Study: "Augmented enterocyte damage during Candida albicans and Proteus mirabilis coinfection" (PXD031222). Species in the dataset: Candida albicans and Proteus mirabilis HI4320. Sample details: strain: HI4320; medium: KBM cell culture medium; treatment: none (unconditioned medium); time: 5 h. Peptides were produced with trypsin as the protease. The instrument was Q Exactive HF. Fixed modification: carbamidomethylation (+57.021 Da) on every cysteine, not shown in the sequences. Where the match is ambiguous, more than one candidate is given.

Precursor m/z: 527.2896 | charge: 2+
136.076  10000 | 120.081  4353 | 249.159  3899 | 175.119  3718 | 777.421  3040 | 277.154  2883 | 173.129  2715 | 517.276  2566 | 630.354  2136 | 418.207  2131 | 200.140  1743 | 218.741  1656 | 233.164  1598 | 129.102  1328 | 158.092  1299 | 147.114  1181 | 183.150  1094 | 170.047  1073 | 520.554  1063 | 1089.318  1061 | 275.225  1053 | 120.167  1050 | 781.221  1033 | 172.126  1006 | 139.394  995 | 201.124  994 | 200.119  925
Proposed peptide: LYFIVGADR
Confidence: 0.99
Chemical formula: C50H76N12O13
Monoisotopic mass: 1052.5655 Da
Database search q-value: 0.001
Taxon: Proteus mirabilis
Cleavage: one end was not made by the enzyme
Peak labels:
120.081  immonium F
136.076  immonium Y
158.092  y1-NH3
175.119  y1
249.159  a2
277.154  b2
418.207  y4
517.276  y5
630.354  y6
777.421  y7